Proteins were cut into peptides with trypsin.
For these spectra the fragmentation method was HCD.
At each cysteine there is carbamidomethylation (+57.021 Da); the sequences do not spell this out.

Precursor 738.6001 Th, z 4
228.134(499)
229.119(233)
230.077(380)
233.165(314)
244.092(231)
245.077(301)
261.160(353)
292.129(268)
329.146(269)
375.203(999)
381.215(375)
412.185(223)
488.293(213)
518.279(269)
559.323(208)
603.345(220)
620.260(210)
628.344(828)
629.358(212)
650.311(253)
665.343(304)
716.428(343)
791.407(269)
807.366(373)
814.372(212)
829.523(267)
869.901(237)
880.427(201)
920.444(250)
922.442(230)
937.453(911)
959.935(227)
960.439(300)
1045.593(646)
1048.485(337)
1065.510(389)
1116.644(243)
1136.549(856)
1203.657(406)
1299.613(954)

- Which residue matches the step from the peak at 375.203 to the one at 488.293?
  The separation is 113.090, consistent with leucine or isoleucine (L/I) at residue mass 113.084.

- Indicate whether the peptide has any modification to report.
  No, none to report.

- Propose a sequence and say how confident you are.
  NLFLMADEVYQDNVYAQGSQFHSFK (secure)

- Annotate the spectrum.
  228.134 = b2 | 229.119 = internal EV | 230.077 = internal DN | 233.165 = internal LF-CO | 244.092 = internal QD | 245.077 = internal DE | 261.160 = internal LF | 292.129 = internal YQ | 329.146 = internal DNV | 375.203 = b3 | 381.215 = y3 | 488.293 = b4 | 518.279 = y4 | 650.311 = y11²⁺ | 665.343 = y5 | 814.372 = y14²⁺ | 869.901 = y15-NH3²⁺ | 880.427 = y7 | 937.453 = y8 | 959.935 = y16²⁺ | 960.439 = y16²⁺ 13C | 1048.485 = y9-NH3 | 1065.510 = y9 | 1136.549 = y10 | 1299.613 = y11

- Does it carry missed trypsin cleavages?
  No missed cleavages.

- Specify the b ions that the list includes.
  b2, b3 and b4.

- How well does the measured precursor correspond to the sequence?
  m/z calculated: 738.5972. Resulting error: +4.0 ppm.

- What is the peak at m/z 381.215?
  It is y3 at m/z 381.215: the last 3 residues (SFK), charge 1+.